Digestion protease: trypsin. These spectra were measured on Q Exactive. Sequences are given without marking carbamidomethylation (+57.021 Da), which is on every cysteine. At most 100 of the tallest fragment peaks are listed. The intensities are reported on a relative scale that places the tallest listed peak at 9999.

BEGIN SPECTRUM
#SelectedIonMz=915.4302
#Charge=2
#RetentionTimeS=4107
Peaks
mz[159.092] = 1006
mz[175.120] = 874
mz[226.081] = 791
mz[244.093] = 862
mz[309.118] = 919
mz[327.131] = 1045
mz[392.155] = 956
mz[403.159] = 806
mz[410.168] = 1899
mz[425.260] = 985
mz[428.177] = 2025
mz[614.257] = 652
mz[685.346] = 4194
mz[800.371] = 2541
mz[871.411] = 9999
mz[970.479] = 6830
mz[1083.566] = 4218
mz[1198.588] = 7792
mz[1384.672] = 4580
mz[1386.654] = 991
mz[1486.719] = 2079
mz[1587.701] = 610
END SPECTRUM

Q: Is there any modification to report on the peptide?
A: No, none to report.

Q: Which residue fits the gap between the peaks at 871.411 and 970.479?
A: The two peaks differ by 99.068; this matches valine (V), residue mass 99.068.

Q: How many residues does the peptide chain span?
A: 15 amino acid residues.

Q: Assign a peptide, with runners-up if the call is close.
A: ENTTWDLVADMEHIR, 99%

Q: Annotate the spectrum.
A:
y1 +R	175.120
y3 +HI	425.260
y5 +ME	685.346
y6 +D	800.371
y7 +A	871.411
y8 +V	970.479
y9 +L	1083.566
y10 +D	1198.588
y11 +W	1384.672
b2 +EN	244.093
b2-H2O	226.081
b3-H2O	327.131
b4-H2O	428.177
b5-H2O	614.257
int TWD	403.159
imm W	159.092

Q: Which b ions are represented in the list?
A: b2.

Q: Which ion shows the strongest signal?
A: m/z 871.411 represents y7, namely the last 7 residues (ADMEHIR), charge 1+.

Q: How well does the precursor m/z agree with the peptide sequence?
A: The mass error is +2.4 ppm, as the calculated m/z is 915.4280.